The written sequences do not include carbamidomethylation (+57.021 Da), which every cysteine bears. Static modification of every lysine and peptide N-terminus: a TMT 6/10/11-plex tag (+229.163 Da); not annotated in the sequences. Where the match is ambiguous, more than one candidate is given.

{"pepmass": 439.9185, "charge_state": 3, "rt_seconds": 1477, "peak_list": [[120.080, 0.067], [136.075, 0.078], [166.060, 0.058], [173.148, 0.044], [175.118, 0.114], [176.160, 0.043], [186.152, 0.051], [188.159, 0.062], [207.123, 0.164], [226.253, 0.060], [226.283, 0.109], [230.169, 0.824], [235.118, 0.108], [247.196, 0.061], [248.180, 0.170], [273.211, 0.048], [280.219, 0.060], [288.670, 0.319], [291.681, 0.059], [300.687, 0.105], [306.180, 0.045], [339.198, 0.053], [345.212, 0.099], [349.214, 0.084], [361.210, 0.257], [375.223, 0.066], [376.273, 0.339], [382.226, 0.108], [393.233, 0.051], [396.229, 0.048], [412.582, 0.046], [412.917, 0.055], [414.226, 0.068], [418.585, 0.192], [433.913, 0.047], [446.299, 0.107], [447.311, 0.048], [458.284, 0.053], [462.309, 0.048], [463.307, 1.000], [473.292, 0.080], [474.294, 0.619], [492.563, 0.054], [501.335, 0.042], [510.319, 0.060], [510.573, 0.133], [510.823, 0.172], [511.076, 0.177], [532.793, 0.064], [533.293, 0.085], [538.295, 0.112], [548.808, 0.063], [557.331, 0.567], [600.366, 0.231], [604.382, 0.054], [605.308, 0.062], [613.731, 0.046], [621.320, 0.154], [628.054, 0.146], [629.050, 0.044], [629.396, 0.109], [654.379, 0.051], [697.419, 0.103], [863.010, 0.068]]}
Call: MLM[Oxidation]PHSK
ID confidence: confident
Modifications: oxidation on M3
Precursor error: -1.0 ppm
Share of listed intensity explained: 53%
From protein: Ribosome biogenesis protein BRX1 homolog (BRIX1, Q8TDN6)
Residues: 83-89
Measured neutral mass: 1316.734 Da
Order taken from the database: none
Labelled peaks:
- y2, 463.307
- whole tag, 230.169
- b2, 474.294
- b3-CH4SO, 557.331
- y1, 376.273
- b1, 361.210
- y3, 600.366
- precursor-CH4SO+++, 418.585
- a2, 446.299
- y3++, 300.687
- y4, 697.419
- y4++, 349.214
- y3-H2O++, 291.681
- b4-CH4SO, 654.379
- precursor-H2O+++, 433.913

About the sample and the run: The sample comes from Homo sapiens. Experimental condition: strain: SaOS-2; material: osteosarcoma cells; tmt mix: MST4 overexpression and empty vector control, three replicates each. Digested with trypsin. Fragmentation was carried out by HCD, with Orbitrap Fusion as the instrument.